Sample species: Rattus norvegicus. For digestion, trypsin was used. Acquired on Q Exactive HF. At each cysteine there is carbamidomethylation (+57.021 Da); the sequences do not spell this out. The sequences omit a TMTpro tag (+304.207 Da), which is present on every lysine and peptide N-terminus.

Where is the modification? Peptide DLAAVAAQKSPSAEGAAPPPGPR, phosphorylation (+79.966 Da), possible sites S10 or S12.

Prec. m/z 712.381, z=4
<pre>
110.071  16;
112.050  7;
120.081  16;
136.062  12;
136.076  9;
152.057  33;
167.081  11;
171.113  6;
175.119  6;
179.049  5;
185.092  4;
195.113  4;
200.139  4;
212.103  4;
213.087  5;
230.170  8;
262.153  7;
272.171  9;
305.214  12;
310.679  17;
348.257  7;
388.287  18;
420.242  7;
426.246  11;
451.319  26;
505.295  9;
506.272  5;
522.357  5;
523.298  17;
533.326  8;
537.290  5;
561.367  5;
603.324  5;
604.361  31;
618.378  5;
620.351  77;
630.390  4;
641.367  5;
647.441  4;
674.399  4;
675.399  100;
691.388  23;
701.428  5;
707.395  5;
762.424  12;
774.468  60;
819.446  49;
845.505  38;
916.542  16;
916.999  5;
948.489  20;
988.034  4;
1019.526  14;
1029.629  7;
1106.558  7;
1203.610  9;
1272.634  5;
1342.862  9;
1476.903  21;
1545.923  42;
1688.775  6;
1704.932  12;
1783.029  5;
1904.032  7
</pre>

site: S10 | peptide: DLAAVAAQKS(+79.97)PSAEGAAPPPGPR. Take y12 at 1106.558 and y13 at 1203.610: this evidence fits S10 and not S12.

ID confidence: 0.99
Peak labels: {"175.12": "y1 +R", "272.17": "y2 +P", "426.25": "y4 +PG", "523.30": "y5 +P", "262.15": "y5^2", "620.35": "y6 +P", "310.68": "y6^2", "691.39": "y7 +A", "762.42": "y8 +A", "819.45": "y9 +G", "948.49": "y10 +E", "1019.53": "y11 +A", "1106.56": "y12 +S", "1203.61": "y13 +P", "420.24": "b1 +D", "533.33": "b2 +L", "604.36": "b3 +A", "675.40": "b4 +A", "774.47": "b5 +V", "845.51": "b6 +A", "916.54": "b7 +A", "1476.90": "b9 +QK", "506.27": "y5-17", "603.32": "y6-17", "1272.63": "y14-98", "1704.93": "y15-98", "917.00": "y16-98^2", "1904.03": "y17-98", "988.03": "y18-98^2", "1545.92": "b10-98", "167.08": "internal PS-18", "171.11": "internal AV", "185.09": "internal PS", "195.11": "internal PP", "561.37": "internal QK", "305.21": "cleaved tag"}